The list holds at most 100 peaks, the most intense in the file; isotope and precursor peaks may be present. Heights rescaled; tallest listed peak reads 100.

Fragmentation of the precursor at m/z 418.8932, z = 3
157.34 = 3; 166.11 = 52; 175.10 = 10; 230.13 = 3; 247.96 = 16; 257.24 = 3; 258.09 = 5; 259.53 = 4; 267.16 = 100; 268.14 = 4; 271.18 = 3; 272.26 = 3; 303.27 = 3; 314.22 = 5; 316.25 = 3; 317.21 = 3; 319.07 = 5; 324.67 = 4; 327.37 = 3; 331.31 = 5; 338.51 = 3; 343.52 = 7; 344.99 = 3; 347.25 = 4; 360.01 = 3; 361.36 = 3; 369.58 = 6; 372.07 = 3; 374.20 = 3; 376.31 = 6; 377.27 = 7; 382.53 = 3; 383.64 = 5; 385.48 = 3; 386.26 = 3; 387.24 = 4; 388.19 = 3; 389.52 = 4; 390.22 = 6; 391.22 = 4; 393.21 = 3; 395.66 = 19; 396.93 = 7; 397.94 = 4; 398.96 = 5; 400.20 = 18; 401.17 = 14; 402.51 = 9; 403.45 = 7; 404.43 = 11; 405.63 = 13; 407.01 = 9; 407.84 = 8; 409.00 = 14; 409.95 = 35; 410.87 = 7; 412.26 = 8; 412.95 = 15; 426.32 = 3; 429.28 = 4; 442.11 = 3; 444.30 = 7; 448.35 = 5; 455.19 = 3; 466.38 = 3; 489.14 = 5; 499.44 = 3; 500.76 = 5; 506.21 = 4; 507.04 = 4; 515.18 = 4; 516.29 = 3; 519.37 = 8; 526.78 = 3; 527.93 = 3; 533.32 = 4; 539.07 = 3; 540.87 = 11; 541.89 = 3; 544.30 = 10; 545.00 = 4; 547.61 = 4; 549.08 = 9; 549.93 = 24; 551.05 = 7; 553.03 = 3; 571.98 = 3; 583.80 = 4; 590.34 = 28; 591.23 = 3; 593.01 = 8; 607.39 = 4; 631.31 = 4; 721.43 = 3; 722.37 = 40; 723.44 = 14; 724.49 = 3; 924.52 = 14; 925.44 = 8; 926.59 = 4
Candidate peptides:
  [TMT6plex]-LTYDSDRR (prob. 0.99)
Molecular formula: C50[13C]4H88N15[15N]O18; Intensity explained: 36%; Backbone bonds with an ion: 6 of 7; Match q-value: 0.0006; Order not shown by the fragments: L1-T2
Interpreted peaks:
166.11	y2++
175.10	y1
267.16	y4++
331.31	y2
405.63	b5++
412.95	p-H2O+++
444.30	b2
533.32	y4
540.87	b7++
607.39	b3
722.37	b4
723.44	b4 M+1
924.52	b6
925.44	b6 M+1

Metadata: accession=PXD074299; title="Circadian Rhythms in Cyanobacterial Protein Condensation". Source species: Synechococcus elongatus PCC 7942 = FACHB-805. The sample: strain: PCC 7942; time: dawn; extract: soluble supernatant fraction. Proteolysis: trypsin. Instrument and fragmentation method: Orbitrap Fusion Lumos, CID. Fragment masses are of low resolution, good to about 0.5 m/z.